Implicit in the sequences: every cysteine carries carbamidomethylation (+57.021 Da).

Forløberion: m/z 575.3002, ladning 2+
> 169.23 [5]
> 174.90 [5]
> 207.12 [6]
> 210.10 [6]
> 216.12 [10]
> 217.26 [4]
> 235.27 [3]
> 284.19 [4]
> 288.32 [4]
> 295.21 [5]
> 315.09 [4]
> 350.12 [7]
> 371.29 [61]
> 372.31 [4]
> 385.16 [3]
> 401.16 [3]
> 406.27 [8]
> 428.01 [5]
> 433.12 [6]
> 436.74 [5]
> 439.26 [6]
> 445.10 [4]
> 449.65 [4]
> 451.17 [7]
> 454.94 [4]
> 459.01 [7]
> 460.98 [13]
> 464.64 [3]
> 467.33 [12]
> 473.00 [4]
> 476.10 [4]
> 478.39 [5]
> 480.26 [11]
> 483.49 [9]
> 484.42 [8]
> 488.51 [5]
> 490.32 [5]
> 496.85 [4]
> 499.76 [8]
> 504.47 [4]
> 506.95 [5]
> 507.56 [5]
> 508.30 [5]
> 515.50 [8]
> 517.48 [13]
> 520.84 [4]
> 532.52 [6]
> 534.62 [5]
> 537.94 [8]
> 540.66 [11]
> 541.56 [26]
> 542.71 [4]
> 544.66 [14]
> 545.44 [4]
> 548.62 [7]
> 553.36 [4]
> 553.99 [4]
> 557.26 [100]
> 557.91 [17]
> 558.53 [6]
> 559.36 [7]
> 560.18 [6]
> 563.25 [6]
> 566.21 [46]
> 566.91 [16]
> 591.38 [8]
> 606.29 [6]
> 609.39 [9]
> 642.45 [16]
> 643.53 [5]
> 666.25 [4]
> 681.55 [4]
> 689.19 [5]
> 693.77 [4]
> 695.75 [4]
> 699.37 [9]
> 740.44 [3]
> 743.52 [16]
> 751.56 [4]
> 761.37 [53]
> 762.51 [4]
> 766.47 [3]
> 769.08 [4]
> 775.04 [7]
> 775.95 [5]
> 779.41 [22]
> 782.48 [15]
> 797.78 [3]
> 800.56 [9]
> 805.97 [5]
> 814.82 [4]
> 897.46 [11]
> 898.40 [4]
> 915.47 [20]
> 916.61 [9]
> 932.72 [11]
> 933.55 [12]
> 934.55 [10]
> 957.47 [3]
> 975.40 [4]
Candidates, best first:
1. SFDTGTGLPVR (very high)
Calculated monoisotopic mass: 1148.5826 Da
Error: +2.8 ppm
Cleavages seen: 7 of 10
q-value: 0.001
Protein's organism: Trypanosoma brucei
Neutral mass: 1148.586 Da
Residues the ladder does not order: S1-F2, P9-R11
Fragment annotation:
* 371.29 = y3
* 484.42 = y4
* 642.45 = y6
* 699.37 = y7
* 800.56 = y8
* 915.47 = y9
* 451.17 = b4
* 508.30 = b5
* 609.39 = b6
* 666.25 = b7
* 779.41 = b8
* 467.33 = y4-NH3
* 681.55 = y7-H2O
* 782.48 = y8-H2O
* 897.46 = y9-H2O
* 433.12 = b4-H2O
* 490.32 = b5-H2O
* 591.38 = b6-H2O
* 761.37 = b8-H2O
* 207.12 = a2
* 480.26 = a5
* 566.21 = p-H2O++
* 372.31 = y3 13C
* 643.53 = y6 13C
* 762.51 = b8-H2O 13C
* 898.40 = y9-H2O 13C
* 916.61 = y9 13C

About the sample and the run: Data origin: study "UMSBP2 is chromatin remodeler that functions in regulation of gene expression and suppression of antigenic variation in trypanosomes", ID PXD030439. The sample comes from Trypanosoma brucei. Cell lysate passed over TbUMSBP2 affinity column; high-salt eluates separated by SDS-PAGE, bands excised and trypsin-digested; peptides analysed by LC-MS/MS on LTQ Orbitrap. Experimental condition: material: cell lysate; treatment: affinity pull-down with TbUMSBP2 bait; extract: high-salt eluate, SDS-PAGE gel band, tryptic digest. Digestion: trypsin. The measurements used LTQ Orbitrap as the mass spectrometer and CID for fragmentation. Expect fragment mass errors of up to 0.5 m/z.